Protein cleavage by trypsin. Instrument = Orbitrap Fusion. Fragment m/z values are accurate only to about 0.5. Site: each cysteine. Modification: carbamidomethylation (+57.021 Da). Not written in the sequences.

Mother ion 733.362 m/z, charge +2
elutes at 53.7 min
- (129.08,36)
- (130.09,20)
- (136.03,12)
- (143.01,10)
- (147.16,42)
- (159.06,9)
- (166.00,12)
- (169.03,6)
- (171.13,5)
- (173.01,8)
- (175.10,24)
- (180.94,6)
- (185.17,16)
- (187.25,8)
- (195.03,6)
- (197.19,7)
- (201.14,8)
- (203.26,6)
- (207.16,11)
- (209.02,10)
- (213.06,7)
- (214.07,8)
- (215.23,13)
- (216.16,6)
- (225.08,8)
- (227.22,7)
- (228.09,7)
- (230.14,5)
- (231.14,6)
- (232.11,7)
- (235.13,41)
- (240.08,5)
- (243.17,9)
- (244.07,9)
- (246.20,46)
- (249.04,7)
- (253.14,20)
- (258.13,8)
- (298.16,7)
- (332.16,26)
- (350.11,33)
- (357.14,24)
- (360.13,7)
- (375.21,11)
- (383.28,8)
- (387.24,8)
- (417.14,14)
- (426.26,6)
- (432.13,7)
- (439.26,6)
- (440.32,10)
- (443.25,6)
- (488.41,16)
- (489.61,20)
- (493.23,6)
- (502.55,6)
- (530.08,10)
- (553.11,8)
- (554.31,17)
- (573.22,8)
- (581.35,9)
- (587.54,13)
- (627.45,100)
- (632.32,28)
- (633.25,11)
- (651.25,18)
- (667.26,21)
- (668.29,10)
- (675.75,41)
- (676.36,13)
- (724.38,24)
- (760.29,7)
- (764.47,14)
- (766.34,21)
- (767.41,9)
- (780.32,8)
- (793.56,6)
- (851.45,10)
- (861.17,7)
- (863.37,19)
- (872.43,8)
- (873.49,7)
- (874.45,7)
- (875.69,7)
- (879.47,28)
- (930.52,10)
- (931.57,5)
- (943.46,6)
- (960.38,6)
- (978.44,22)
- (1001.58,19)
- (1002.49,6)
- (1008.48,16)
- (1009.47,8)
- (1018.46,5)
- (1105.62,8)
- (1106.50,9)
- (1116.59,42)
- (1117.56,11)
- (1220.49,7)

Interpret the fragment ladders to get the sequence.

A precursor at m/z 733.362 with charge 2+ means a neutral mass of 1464.709 Da.

y ladder (C-terminus first), start = water + proton (19.018):
y1 147.16: +128.14 = K/Q
y2 246.20: +99.04 = V
y3 375.21: +129.01 = E
y4 488.41: +113.20 = L/I
y5 587.54: +99.13 = V
y(n) 930.52: +342.98 = an open gap
y(n) 1001.58: +71.06 = A
y(n) 1116.59: +115.01 = D
Gap from the last y ion to MH+: 349.13 = a gap that fits W + Y (order open)

b ions: N-terminus first, starting mass one proton (1.007):
b2 213.06: +212.05 = a gap that fits D + P, or L/I + V (order open)
b3 350.11: +137.05 = H
b(n) 651.25: +301.14 = a gap that fits D + W (order open)
b(n) 766.34: +115.09 = D
b(n) 879.47: +113.13 = L/I
b(n) 978.44: +98.97 = V
b(n) 1220.49: +242.05 = a gap that fits E + L/I, or K/Q + N (order open)
(MH+ - H2O) less the final b ion: 227.22 = a gap that fits A + R, or K/Q + V, or L/I + N (order open)

Joining the ladders at b 651.25 and y 930.52: 115.05 = D

Putting the steps together: [gap 212.05]HDADDLVLEV(K/Q). This is not a full sequence. L is written for L/I.

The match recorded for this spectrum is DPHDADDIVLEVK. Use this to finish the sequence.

DP weighs 212.080, for the gap of 212.05.
Whole peptide: calculated 1464.710 Da, measured 1464.709.

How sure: 0.99
Labelled peaks: y1 at 147.16, y2 at 246.20, y3 at 375.21, y4 at 488.41, y5 at 587.54, y8 at 930.52, y9 at 1001.58, y10 at 1116.59, y11^2 at 627.45, y12^2 at 675.75, b2 at 213.06, b3 at 350.11, b6 at 651.25, b7 at 766.34, b8 at 879.47, b8^2 at 440.32, b9 at 978.44, b11 at 1220.49, y1-18 at 129.08, b2-18 at 195.03, b3-18 at 332.16, b9-18 at 960.38, a2 at 185.17, precursor-18^2 at 724.38, b7 M+1 at 767.41, y8 M+1 at 931.57, y9 M+1 at 1002.49, y10 M+1 at 1117.56